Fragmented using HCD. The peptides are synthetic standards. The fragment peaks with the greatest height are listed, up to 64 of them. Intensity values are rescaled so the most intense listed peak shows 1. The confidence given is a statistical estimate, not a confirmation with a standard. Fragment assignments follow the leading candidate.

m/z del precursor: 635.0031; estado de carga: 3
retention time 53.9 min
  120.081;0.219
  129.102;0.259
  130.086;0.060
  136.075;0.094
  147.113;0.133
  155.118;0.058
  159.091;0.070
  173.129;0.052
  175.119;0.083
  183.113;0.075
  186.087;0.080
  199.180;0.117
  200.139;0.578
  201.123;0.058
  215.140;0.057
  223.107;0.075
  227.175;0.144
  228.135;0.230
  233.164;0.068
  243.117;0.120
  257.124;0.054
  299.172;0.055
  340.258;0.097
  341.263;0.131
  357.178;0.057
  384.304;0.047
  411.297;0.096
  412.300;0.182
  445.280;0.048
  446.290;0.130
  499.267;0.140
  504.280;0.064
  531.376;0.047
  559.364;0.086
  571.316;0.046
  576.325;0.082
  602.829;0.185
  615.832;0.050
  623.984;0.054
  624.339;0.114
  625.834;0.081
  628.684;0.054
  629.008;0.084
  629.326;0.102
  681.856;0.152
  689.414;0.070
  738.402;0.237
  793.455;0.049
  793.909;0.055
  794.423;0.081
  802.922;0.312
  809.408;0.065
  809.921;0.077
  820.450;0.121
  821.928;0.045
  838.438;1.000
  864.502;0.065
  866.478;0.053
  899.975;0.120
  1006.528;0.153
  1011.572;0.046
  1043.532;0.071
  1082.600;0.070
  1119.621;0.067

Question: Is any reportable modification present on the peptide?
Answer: The answer is yes: carbamidomethylation on C13.

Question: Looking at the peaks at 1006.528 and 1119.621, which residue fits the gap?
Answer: With a residue mass of 113.084, leucine or isoleucine (L/I) matches the gap of 113.093.

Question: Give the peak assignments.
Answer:
* 838.438 = y13++
* 200.139 = a2
* 802.922 = y12++
* 738.402 = y11++
* 228.135 = b2
* 1006.528 = y7
* 681.856 = y10++
* 820.450 = y6
* 624.339 = y9++
* 629.326 = p-NH3+++
* 629.008 = p-H2O+++
* 175.119 = y1
* 576.325 = y4
* 159.091 = imm(W)
* 689.414 = y5
* 1119.621 = y8
* 357.178 = int(LDQ)
* 793.909 = y12-H2O++
* 299.172 = b3
* 615.832 = y9-NH3++

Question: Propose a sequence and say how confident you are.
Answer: NLAELDQLWMLKC(cam)LR [99%]

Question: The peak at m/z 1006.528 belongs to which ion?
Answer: m/z 1006.528 is due to y7, that is, the last 7 residues (WMLKCLR), charge 1+.

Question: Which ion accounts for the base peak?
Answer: The ion at m/z 838.438 is y13++, corresponding to the last 13 residues (AELDQLWMLKCLR), charge 2+.